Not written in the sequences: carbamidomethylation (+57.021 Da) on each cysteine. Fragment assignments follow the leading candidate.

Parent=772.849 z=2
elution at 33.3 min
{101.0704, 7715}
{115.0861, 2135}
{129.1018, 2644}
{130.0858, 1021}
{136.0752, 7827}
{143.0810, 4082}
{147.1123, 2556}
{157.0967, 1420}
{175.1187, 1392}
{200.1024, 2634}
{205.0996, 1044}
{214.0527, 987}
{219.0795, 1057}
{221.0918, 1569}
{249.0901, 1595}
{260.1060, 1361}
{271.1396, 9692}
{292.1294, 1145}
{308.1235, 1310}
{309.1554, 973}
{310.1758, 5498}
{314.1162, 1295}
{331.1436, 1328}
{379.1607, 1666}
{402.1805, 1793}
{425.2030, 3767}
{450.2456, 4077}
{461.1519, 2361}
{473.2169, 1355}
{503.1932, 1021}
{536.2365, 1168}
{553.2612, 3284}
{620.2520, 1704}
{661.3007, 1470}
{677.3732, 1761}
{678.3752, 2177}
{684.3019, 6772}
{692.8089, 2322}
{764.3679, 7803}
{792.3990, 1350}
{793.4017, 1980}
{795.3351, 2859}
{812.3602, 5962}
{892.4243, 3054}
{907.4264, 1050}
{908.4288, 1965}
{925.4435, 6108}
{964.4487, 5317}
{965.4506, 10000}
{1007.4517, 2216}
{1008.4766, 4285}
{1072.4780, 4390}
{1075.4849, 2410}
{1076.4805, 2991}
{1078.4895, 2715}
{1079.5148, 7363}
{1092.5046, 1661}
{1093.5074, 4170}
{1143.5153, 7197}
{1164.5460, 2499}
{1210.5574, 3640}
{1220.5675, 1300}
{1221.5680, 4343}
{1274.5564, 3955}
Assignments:
y1 147.1123
y2 310.1758
y3 425.2030
y4 553.2612
y5 684.3019
y6 812.3602
y7 925.4435
y8 1072.4780
y9 1143.5153
y10 1274.5564
b2 143.0810
b3 271.1396
b4 402.1805
b5 473.2169
b6 620.2520
y1-H2O 129.1018
y1-NH3 130.0858
y4-NH3 536.2365
y6-NH3 795.3351
y7-H2O 907.4264
y8-CH4SO 1008.4766
y9-CH4SO 1079.5148
y10-CH4SO 1210.5574
y11-H2O++ 692.8089
a2 115.0861
internal AQ 200.1024
internal AM(+15.99) 219.0795
internal QM 260.1060
internal AQM 331.1436
internal QMQD 503.1932
imm Q 101.0704
imm Y 136.0752
Suggested sequence: AAQMAM(+15.99)IQMQDYK - 99%
Modified residues: oxidation on M6
Formula: C64H105N17O21S3
Explained intensity: 59%
Backbone bonds with an ion: 11 of 12
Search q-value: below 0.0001
Observed mass: 1543.683 Da
Order not shown by the fragments: none

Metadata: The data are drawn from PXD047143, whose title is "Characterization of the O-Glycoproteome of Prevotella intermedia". The analysed material came from Prevotella intermedia ATCC 25611 = DSM 20706. The sample: strain: ATCC 25611. The digesting enzyme was trypsin. The mass spectrometer used for acquisition was Orbitrap Fusion Lumos.